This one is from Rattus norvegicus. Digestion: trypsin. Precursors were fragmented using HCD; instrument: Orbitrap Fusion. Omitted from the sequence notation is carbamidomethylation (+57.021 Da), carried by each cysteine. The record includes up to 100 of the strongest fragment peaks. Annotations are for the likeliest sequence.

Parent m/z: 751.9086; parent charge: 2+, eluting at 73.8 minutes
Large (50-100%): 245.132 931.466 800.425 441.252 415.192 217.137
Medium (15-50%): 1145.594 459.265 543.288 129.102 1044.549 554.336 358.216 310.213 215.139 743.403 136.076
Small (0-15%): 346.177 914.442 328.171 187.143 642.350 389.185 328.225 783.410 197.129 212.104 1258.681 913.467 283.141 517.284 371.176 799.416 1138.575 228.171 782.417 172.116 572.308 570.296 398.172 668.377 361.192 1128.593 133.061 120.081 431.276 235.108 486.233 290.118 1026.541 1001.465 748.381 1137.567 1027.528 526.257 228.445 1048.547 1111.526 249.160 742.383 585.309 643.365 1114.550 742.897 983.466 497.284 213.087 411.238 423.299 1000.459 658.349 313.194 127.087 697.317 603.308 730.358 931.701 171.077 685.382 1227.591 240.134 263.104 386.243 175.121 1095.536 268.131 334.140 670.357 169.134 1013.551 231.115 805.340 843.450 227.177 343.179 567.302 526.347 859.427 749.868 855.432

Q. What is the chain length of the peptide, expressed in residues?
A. 14 residues long.

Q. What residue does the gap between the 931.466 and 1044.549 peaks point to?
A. A gap of 113.083 fits leucine or isoleucine (L/I), residue mass 113.084.

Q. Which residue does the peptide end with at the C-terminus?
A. It is asparagine (N).

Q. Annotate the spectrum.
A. [(133.061, "y1"), (187.143, "int(IT-CO)"), (197.129, "int(IT-H2O)"), (212.104, "int(PN)"), (215.139, "int(IT)"), (217.137, "a2"), (227.177, "int(LI)"), (228.171, "int(VK)"), (245.132, "b2"), (283.141, "int(PNA)"), (290.118, "int(MGT)"), (310.213, "int(LIT-H2O)"), (328.171, "int(TIM-H2O)"), (328.225, "int(LIT)"), (346.177, "int(TIM)"), (358.216, "b3"), (386.243, "int(GTVK)"), (389.185, "int(MGTV)"), (415.192, "y4"), (441.252, "b4-H2O"), (459.265, "b4"), (526.257, "y5-NH3"), (543.288, "y5"), (554.336, "b5-H2O"), (642.350, "y6"), (685.382, "b6-H2O"), (742.897, "precursor-H2O 2+"), (743.403, "y7"), (782.417, "y8-H2O"), (800.425, "y8"), (843.450, "b8-H2O"), (914.442, "y9-NH3"), (931.466, "y9"), (1026.541, "y10-H2O"), (1027.528, "y10-NH3"), (1044.549, "y10"), (1145.594, "y11"), (1258.681, "y12")]

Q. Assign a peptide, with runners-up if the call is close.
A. MLITIMGTVKPNAN (secure, 99%)

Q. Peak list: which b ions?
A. b2, b3 and b4.

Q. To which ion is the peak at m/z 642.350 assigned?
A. m/z 642.350 is assigned as y6, that is, the last 6 residues (VKPNAN), charge 1+.

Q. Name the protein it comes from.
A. Galectin (V5QQW0), residues 142 to 155 (other genes whose proteins hold it: 1).